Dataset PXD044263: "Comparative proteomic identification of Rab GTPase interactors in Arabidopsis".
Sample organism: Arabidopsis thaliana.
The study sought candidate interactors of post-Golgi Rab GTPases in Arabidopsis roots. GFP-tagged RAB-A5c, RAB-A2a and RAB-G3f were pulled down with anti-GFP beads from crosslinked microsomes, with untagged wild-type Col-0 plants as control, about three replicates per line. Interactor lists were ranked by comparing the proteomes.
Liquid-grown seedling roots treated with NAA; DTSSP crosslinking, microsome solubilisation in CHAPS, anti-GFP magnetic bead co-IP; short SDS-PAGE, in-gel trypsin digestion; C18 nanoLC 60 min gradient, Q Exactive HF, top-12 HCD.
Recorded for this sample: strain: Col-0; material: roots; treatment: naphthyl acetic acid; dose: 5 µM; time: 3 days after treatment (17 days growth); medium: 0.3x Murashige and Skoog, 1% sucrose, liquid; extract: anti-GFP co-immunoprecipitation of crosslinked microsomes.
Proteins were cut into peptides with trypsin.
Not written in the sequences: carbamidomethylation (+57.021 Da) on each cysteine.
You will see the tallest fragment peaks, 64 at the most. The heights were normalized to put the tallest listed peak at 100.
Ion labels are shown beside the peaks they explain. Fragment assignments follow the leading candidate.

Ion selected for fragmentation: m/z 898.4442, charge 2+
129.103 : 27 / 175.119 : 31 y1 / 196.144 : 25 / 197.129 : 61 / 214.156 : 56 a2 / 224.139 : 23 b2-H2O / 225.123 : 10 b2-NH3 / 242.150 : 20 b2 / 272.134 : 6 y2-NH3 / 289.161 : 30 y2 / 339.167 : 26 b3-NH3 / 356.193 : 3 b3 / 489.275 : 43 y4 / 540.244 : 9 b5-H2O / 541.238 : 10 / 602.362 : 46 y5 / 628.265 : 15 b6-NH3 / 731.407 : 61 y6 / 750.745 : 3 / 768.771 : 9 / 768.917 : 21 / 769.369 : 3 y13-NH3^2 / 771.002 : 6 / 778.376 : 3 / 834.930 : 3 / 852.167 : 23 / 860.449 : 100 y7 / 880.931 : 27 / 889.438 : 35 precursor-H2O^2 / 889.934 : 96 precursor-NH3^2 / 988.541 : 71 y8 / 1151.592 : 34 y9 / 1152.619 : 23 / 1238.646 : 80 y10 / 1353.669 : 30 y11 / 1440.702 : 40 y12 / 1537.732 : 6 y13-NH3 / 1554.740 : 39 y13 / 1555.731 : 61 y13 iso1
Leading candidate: QLNSDSYKEELTVNR
Assignment confidence: 0.99
Competing matches: -
Molecular formula: C75H122N22O29
Theoretical neutral mass: 1794.8748 Da
Precursor error: -0.5 ppm
Explained intensity: 80%
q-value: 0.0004
Observed mass: 1794.874 Da